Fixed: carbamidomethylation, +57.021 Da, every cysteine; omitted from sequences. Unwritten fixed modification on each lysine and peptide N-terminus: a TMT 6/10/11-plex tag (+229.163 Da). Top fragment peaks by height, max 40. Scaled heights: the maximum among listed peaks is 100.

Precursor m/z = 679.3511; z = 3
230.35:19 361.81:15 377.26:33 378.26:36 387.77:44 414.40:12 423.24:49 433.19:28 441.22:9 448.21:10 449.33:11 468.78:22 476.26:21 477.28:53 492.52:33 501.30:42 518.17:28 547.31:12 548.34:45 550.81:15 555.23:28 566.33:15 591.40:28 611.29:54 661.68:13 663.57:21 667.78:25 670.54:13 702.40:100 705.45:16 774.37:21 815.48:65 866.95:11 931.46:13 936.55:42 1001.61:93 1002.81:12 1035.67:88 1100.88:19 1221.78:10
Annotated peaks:
441.22  y3
555.23  y4
702.40  y5
815.48  y6
1001.61  y7
501.30  y7++
550.81  y8++
591.40  b3
705.45  b4
936.55  b6
468.78  b6++
1035.67  b7
518.17  b7++
1221.78  b8
611.29  b8++
667.78  b9++
866.95  b12++
931.46  b13++
423.24  y3-H2O
492.52  y7-H2O++ or b2
1002.81  y7 13C
Assignment: YVVNCAVWLFNHER
Chance of being right: 99%
Mods: only the fixed ones
Formula: C91[13C]4H139N24[15N]O23S
Share of listed intensity explained: 64%

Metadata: The sample was obtained from Paratrimastix pyriformis. The sample: material: cells; tmt channels: differential centrifugation subcellular fractions (LOPIT). Protease for the digest: trypsin. How were the spectra acquired? On Orbitrap Fusion, using CID. Fragments were measured at unit resolution, so match them within 0.5 m/z.